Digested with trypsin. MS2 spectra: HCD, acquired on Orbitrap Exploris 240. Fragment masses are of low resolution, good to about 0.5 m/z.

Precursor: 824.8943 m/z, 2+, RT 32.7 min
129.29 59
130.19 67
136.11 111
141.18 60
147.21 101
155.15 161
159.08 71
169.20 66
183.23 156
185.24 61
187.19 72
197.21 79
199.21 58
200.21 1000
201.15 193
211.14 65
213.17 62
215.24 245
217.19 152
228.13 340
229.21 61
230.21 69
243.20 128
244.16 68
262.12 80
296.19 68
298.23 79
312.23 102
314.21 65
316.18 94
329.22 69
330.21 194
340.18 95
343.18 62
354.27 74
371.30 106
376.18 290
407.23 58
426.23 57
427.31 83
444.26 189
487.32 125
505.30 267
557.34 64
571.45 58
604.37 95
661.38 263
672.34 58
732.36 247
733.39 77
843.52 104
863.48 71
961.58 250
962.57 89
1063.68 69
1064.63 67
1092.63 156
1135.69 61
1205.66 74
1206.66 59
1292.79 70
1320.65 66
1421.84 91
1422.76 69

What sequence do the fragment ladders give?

Taking the precursor at m/z 824.8943 with its charge of 2+, we get a neutral mass of 1647.774 Da.

The y ions, taken from the C-terminus, build up from water plus a proton (19.018):
y1 147.21: +128.19 = K/Q
y2 262.12: +114.91 = D
y? 376.18: +114.06 = possibly N, or G + G
y? 505.30: +129.12 = E
y? 604.37: +99.07 = V
y? 661.38: +57.01 = G
y? 732.36: +70.98 = A
y? 961.58: +229.22 = perhaps D + N, or K/Q + T (order unknown)
y? 1092.63: +131.05 = M
y? 1205.66: +113.03 = L/I
y? 1320.65: +114.99 = D
y? 1421.84: +101.19 = T
Whole peptide (MH+) minus the last y ion: 226.94 = perhaps A + R, or K/Q + V, or L/I + N (order unknown)

With a proton (1.007) as the starting point, the b ladder from the N-terminus reads:
b2 228.13: +227.12 = perhaps A + R, or K/Q + V, or L/I + N (order unknown)
b3 329.22: +101.09 = T
b4 444.26: +115.04 = D
b5 557.34: +113.08 = L/I

That gives [227.12]TDLM[229.22]AGVE[114.06]D(K/Q); these steps do not settle the rest. Leu and Ile weigh the same, so both are written L.

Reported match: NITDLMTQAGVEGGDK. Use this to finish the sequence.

227.12 = NI (calculated 227.127)
229.22 = TQ (calculated 229.106)
114.06 = GG (calculated 114.043)
The whole peptide comes to 1647.777 Da, against 1647.774 measured.

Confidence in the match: 0.99
Assignments: 129.29 y1-H2O, 130.19 y1-NH3, 147.21 y1, 200.21 a2, 211.14 b2-NH3, 228.13 b2, 262.12 y2, 312.23 b3-NH3, 329.22 b3, 376.18 y4, 426.23 b4-H2O, 427.31 b4-NH3, 444.26 b4, 487.32 y5-H2O, 505.30 y5, 557.34 b5, 604.37 y6, 661.38 y7, 732.36 y8, 733.39 y8 isotope, 843.52 y9-NH3, 961.58 y10, 962.57 y10 isotope, 1092.63 y11, 1205.66 y12, 1206.66 y12 isotope, 1320.65 y13, 1421.84 y14, 1422.76 y14 isotope